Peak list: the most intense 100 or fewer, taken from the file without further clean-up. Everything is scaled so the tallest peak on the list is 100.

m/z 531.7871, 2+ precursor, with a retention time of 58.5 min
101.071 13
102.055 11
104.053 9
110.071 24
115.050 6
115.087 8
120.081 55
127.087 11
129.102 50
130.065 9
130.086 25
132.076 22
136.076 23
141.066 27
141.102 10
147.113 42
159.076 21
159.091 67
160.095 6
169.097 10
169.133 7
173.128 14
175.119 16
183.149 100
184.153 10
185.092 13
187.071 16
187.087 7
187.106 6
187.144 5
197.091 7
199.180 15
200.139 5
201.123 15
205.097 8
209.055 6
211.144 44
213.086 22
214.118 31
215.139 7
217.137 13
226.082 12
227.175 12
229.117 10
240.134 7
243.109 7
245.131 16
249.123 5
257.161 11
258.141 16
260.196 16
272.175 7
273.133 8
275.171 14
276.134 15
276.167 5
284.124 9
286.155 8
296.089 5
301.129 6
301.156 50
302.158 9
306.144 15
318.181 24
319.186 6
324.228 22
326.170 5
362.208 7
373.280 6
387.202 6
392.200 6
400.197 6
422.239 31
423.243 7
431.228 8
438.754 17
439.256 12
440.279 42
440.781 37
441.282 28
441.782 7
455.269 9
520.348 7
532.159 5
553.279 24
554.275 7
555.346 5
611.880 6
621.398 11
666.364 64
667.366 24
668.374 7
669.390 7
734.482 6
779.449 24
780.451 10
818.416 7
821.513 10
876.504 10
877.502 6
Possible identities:
1. ADPILMFQK	weak
2. ADPLIMFQK	weak
I/L variants: identical fragment masses.
Neutral mass: 1061.560 Da
Peak annotations, taking the likeliest candidate:
147.11	y1
275.17	y2
422.24	y3
553.28	y4
666.36	y5
779.45	y6
876.50	y7
438.75	y7 2+
187.07	b2
284.12	b3
129.10	y1-H2O
130.09	y1-NH3
257.16	y2-H2O
159.08	a2
324.23	int. PIL
326.17	int. DPI
392.20	int. LMF
439.26	int. DPIL
455.27	int. PILM
101.07	immonium Q
104.05	immonium M
120.08	immonium F
423.24	y3 13C
667.37	y5 13C
668.37	y5 13C2
780.45	y6 13C
877.50	y7 13C

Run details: Species of origin: Drosophila melanogaster. The proteins had been digested by trypsin. MS/MS on Q Exactive, fragmentation by HCD.